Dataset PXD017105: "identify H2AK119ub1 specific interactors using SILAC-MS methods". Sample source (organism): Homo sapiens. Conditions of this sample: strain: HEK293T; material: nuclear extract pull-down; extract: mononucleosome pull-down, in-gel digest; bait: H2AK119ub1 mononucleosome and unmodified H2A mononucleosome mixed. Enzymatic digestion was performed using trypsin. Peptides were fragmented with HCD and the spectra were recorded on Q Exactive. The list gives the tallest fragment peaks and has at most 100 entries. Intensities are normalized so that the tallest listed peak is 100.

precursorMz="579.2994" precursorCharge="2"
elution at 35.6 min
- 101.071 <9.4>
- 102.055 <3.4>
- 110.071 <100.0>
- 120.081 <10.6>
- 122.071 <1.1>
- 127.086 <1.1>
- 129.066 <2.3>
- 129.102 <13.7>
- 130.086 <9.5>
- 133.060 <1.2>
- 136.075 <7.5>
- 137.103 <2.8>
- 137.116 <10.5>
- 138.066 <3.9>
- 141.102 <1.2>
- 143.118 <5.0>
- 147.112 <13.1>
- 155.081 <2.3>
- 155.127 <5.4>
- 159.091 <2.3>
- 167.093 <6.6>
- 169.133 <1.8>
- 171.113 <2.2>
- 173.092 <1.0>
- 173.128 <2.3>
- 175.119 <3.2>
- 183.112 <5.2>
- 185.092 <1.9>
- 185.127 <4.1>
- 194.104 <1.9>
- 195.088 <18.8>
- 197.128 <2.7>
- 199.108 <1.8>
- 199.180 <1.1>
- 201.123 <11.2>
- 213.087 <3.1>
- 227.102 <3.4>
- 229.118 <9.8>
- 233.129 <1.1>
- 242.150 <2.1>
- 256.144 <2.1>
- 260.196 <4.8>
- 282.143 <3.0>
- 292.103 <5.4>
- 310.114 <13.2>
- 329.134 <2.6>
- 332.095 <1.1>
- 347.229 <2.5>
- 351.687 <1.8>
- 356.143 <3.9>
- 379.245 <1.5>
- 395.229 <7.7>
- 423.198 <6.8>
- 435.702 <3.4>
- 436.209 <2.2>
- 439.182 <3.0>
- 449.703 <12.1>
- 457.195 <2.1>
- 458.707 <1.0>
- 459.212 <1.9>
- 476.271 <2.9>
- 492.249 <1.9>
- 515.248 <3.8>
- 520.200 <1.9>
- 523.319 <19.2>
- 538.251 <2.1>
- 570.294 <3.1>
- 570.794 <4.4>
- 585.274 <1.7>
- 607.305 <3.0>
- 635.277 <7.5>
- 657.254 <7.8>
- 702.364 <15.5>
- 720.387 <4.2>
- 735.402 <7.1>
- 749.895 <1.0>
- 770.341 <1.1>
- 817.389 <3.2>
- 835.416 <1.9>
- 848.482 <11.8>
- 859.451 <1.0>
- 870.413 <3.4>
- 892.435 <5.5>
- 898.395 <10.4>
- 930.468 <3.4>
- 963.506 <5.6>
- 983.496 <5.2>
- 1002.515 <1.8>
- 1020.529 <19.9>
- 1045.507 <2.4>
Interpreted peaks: 110.071 [H immonium] | 1020.529 [y9] | 195.088 [b2] | 129.102 [y1-H2O] | 310.114 [b3] | 147.112 [y1] | 449.703 [b8^2] | 848.482 [y7] | 201.123 [int(DL-CO)] | 898.395 [b8] | 229.118 [int(DL)] | 130.086 [y1-NH3] | 101.071 [Q immonium] | 657.254 [b6] | 735.402 [y6] | 423.198 [b4] | 167.093 [a2] | 963.506 [y8] | 292.103 [b3-H2O] | 260.196 [y2] | 570.294 [precursor-H2O^2] | 329.134 [b6^2] | 242.150 [int(IQ)] | 1002.515 [y9-H2O] | 770.341 [b7]
Candidates, best first:
- HGDLPDIQIK plus a sodium ion in place of a proton (+21.982 Da), site not determined, probability 0.90
Precursor neutral mass: 1156.584 Da